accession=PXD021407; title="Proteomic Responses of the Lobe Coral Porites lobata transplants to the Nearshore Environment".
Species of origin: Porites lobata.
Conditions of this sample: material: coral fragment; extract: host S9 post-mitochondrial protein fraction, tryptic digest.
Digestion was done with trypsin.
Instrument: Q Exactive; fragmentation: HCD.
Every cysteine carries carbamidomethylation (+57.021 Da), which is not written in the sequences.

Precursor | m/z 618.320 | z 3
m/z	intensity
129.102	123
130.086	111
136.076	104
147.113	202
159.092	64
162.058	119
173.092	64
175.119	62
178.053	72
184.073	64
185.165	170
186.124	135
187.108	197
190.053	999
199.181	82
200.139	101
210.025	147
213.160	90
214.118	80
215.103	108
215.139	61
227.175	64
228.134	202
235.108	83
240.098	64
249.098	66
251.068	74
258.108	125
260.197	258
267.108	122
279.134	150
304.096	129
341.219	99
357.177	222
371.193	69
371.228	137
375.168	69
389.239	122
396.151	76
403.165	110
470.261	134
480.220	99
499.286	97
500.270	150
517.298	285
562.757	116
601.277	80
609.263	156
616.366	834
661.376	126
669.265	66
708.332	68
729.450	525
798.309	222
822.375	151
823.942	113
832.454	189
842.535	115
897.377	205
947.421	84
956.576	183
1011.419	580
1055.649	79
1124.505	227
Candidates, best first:
- [+42.0106]-M[+15.9949]NVEHEVNLLVQEIK 0.99
Modified residues: acetylation on the N-terminus and oxidation on M1 | Chemical formula: C80H133N21O27S | Monoisotopic mass: 1851.9400 Da | Matched intensity: 83% | Protein: Costars domain-containing protein (PLOB_00021697, A0ABN8RJN6) | Location: 1-15 | Species: Porites lobata
Peaks accounted for: 129.102 = y1-H2O, 130.086 = y1-NH3, 147.113 = y1, 162.058 = a1, 185.165 = int LV-CO, 186.124 = int NV-CO, 190.053 = b1, 199.181 = int LL-CO, 200.139 = int NL-CO, 213.160 = int LV, 214.118 = int NV, 227.175 = int LL, 228.134 = int NL, 240.098 = b2-CH4SO, 249.098 = int EH-H2O, 258.108 = int QE, 260.197 = y2, 267.108 = int EH, 304.096 = b2, 341.219 = int NLL, 357.177 = int VQE, 371.193 = int QEI, 371.228 = y3-H2O, 375.168 = a3, 389.239 = y3, 396.151 = int EHE, 403.165 = b3, 470.261 = int LVQE, 480.220 = int NVEH, 499.286 = y4-H2O, 500.270 = y4-NH3, 517.298 = y4, 562.757 = b9++, 616.366 = y5, 661.376 = y11++, 669.265 = b5, 729.450 = y6, 798.309 = b6, 823.942 = y14-NH3++, 832.454 = y14++, 842.535 = y7, 897.377 = b7, 947.421 = b8-CH4SO, 956.576 = y8, 1011.419 = b8, 1055.649 = y9, 1124.505 = b9